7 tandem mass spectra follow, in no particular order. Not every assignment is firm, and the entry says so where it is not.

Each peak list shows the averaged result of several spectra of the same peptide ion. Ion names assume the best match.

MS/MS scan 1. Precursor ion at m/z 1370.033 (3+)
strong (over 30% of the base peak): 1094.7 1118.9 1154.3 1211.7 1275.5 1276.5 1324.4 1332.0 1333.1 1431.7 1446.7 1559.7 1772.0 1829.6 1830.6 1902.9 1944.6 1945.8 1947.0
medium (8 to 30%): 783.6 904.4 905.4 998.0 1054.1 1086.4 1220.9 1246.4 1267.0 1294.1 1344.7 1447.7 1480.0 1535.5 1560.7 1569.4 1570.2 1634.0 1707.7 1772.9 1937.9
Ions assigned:
  1086.4 y6
  1246.4 y7 +C[Carbamidomethyl]
  1446.7 y9 +AE
  1559.7 y10 +L
  1094.7 b4
  783.6 b9^2+
  904.4 b11^2+ +IE
  998.0 b12^2+ +W
  1054.1 b13^2+ +L
  1118.9 b14^2+ +E
  1154.3 b15^2+ +A
  1275.5 b17^2+ +NQ
  1332.0 b18^2+ +L
  1431.7 b20^2+ +AE
  1569.4 b22^2+ +C[Carbamidomethyl]D
  1634.0 b23^2+ +E
  1707.7 b24^2+ +F
  1772.0 b25^2+ +E
  1829.6 b26^2+ +D
  1447.7 y9 isotope
  1560.7 y10 isotope
ID: [iTRAQ8plex]-K[iTRAQ8plex]IEDSIEAAIEWLEANQLAEC[Carbamidomethyl]DEFEDK[iTRAQ8plex]
Assignment confidence: very high, 99%
Modifications: an iTRAQ 8-plex tag on the N-terminus, an iTRAQ 8-plex tag on K1, carbamidomethylation on C21 and an iTRAQ 8-plex tag on K27; Bond coverage: 16 of 26; Source protein: Heat shock 70 kDa protein 3 (HSP70-3, O65719); Organism: Arabidopsis thaliana; Order taken from the database: K1-D4, S5-A9, I10-E11, N16-Q17, A19-E20

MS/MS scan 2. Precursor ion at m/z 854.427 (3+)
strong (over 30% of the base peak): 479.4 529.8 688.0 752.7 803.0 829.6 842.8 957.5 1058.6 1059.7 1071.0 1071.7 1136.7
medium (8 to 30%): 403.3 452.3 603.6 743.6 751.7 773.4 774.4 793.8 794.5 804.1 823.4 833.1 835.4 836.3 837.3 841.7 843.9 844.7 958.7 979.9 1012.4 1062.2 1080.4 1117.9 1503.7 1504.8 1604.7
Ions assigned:
  403.3 y3 +IDR
  603.6 y5 +TV
  957.5 y8 +PQE
  479.4 y8^2+
  1058.6 y9 +T
  529.8 y9^2+
  823.4 y14^2+
  452.3 b1 +[iTRAQ8plex]-F
  829.6 b4 +TYI
  1117.9 b7 +SSN
  688.0 b9^2+ +QE
  1503.7 b10 +E
  752.7 b10^2+
  1604.7 b11 +T
  803.0 b11^2+
  979.9 b14^2+ +PQE
  1080.4 b16^2+ +TV
  1136.7 b17^2+ +I
  743.6 b10-H2O^2+
  842.8 b12-H2O^2+
  1071.0 b16-H2O^2+
  958.7 y8 isotope
  1059.7 y9 isotope
  1504.8 b10 isotope
ID: [iTRAQ8plex]-FTYISSNQEETPQETVIDR
Assignment confidence: high, 90%
Modifications: an iTRAQ 8-plex tag on the N-terminus; Bond coverage: 10 of 18; Source protein: MICOS complex subunit MIC60, mitochondrial (MIC60, Q9ASV5); Organism: Arabidopsis thaliana; Order taken from the database: T2-I4, S6-N7, Q8-E9, P12-E14, T15-V16, D18-R19

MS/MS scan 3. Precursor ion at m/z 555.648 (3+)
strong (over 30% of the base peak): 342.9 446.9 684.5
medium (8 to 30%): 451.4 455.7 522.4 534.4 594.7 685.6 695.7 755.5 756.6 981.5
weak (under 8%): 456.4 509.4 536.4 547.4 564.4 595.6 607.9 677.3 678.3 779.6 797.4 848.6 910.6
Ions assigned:
  684.5 y6
  342.9 y6^2+
  755.5 y7 +A
  797.4 b5
  910.6 b6 +L
  455.7 b6^2+
  981.5 b7 +A
  534.4 b2-H2O
  446.9 b6-H2O^2+
  685.6 y6 isotope
  756.6 y7 isotope
ID: [iTRAQ8plex]-SC[Carbamidomethyl]SASLAPVILSR
Assignment confidence: high, 90%
Modifications: an iTRAQ 8-plex tag on the N-terminus and carbamidomethylation on C2; Bond coverage: 3 of 12; Source protein: Oxalate--CoA ligase (AAE3, Q9SMT7); Organism: Arabidopsis thaliana; Order taken from the database: S1-S5, P8-R13

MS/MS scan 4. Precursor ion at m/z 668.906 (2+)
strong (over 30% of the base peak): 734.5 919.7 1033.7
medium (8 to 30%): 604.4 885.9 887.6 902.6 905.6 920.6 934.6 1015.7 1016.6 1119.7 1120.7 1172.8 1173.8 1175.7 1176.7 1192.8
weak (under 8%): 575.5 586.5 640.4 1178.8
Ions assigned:
  734.5 y4
  919.7 y6 +NA
  902.6 y6-NH3
  586.5 b3-NH3
  575.5 a3
  920.6 y6 isotope
ID: [iTRAQ8plex]-LNAGPEK[iTRAQ8plex]
Assignment confidence: high, 90%
Modifications: an iTRAQ 8-plex tag on the N-terminus and an iTRAQ 8-plex tag on K7; Bond coverage: 2 of 6; Source protein: ATP synthase subunit gamma, mitochondrial (ATPC, Q96250); Organism: Arabidopsis thaliana; Order taken from the database: N2-A3, G4-K7

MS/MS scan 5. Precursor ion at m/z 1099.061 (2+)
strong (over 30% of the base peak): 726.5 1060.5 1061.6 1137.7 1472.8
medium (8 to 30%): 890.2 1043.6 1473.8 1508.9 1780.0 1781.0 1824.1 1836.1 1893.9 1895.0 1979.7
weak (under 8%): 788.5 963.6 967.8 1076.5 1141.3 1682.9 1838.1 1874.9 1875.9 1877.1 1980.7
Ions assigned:
  963.6 y9
  1060.5 y10 +P
  890.2 y18^2+
  1836.1 y19 +G
  726.5 b5
  967.8 b8 +PSG
  1137.7 b10 +GL
  1824.1 b17
  788.5 y7-NH3
  1043.6 y10-NH3
  1061.6 y10 isotope
ID: [iTRAQ8plex]-GGPPLPSGGLPGTDNSDQAR
Assignment confidence: high, 90%
Modifications: an iTRAQ 8-plex tag on the N-terminus; Bond coverage: 7 of 19; Source protein: Oxygen-evolving enhancer protein 3-2, chloroplastic (PSBQ2, Q41932); Organism: Arabidopsis thaliana; Order taken from the database: P3-L5, P6-G8, G9-L10, G12-D17, Q18-R20

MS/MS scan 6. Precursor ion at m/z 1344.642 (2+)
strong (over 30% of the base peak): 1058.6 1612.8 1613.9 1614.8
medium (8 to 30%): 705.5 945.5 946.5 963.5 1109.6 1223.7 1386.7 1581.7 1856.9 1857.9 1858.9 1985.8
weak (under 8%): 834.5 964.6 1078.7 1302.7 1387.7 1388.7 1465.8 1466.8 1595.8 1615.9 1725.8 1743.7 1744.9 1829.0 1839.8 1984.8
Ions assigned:
  1223.7 y9
  1386.7 y10 +Y
  1612.8 y12 +PE
  705.5 b4
  963.5 b7 +GNS
  1302.7 b10 +IPE
  1465.8 b11 +Y
  1743.7 b13 +DY
  1856.9 b14 +L
  1595.8 y12-NH3
  1058.6 b8-H2O
  1839.8 b14-NH3
  1829.0 a14
  945.5 b7-H2O or y7
  964.6 b7 isotope
  1387.7 y10 isotope
  1466.8 b11 isotope
  1613.9 y12 isotope
  1744.9 b13 isotope
  1857.9 b14 isotope
ID: [iTRAQ8plex]-AAEEGNSIPEYDYLPYFYSR
Assignment confidence: high, 90%
Modifications: an iTRAQ 8-plex tag on the N-terminus; Bond coverage: 7 of 19; Source protein: Monodehydroascorbate reductase 2 (MDAR2, Q93WJ8); Organism: Arabidopsis thaliana; Order taken from the database: A1-E4, G5-S7, P9-E10, D12-Y13, P15-R20

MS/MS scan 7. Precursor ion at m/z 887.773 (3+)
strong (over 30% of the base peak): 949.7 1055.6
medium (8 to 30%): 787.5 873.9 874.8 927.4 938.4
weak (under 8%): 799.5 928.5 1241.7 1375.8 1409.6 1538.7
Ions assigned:
  1375.8 b10
  873.9 b13^2+ +ELE
  938.4 b14^2+ +E
  799.5 y13-H2O^2+
  949.7 b6 or y16^2+
ID: [iTRAQ8plex]-EETVSVPESIELEEQPQEER
Assignment confidence: low, 60%
Next best: something else [low, 40%]

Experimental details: The origin of the sample is Arabidopsis thaliana. MS2 fragmentation method: CID. Fragment tolerance: 0.5 m/z.